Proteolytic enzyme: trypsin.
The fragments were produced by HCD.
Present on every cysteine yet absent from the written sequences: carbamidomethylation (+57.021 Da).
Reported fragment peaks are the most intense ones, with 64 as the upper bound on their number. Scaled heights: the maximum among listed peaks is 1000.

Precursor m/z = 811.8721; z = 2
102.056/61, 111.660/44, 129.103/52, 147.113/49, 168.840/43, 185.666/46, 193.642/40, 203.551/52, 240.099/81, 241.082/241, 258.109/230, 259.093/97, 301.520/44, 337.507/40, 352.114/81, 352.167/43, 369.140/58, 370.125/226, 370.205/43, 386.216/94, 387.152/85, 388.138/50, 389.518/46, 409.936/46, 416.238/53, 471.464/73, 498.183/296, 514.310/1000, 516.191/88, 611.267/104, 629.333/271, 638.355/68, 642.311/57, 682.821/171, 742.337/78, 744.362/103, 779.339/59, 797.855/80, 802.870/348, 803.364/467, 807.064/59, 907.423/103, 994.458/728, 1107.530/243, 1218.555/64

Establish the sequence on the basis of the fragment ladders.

The uncharged mass of the precursor at m/z 811.8721 (2+) is 1621.730 Da.

y ladder, read from the C-terminal end, beginning with water plus a proton (19.018):
y1 147.113: +128.095 = K
y(n) 514.310: +367.197 = a gap that this step does not resolve
y(n) 629.333: +115.023 = D
y(n) 744.362: +115.029 = D
y(n) 907.423: +163.061 = Y
y(n) 994.458: +87.035 = S
y(n) 1107.530: +113.072 = L/I
Delta mass, final y ion to intact peptide (MH+): 515.21 = a gap that this step does not resolve

b-ion ladder, read starting at the N-terminus, from a single proton (1.007):
b2 259.093: +258.086 = a mass that would fit E + E
b3 388.138: +129.045 = E
b4 516.191: +128.053 = Q

Reading, N- to C-terminus: <gap 258.086>EQLSYDD<gap 367.197>K (unresolved stretches are given as masses). Each L may be isoleucine.

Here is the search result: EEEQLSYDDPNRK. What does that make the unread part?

EE accounts for the 258.086 gap (calc. 258.085).
PNR accounts for the 367.197 gap (calc. 367.197).
Total: 1621.722 Da calculated, 1621.730 Da from the precursor.

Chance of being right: 0.99
What each peak is: 147.113: y1, 514.310: y4, 629.333: y5, 744.362: y6, 907.423: y7, 994.458: y8, 1107.530: y9, 682.821: y11^2, 259.093: b2, 388.138: b3, 516.191: b4, 129.103: y1-18, 1218.555: y10-17, 241.082: b2-18, 370.125: b3-18, 498.183: b4-18, 611.267: b5-18, 102.056: a1, 802.870: parent-18^2, 803.364: parent-17^2, 240.099: int(EQ-18), 258.109: int(EQ), 369.140: int(EEQ-18), 387.152: int(EEQ)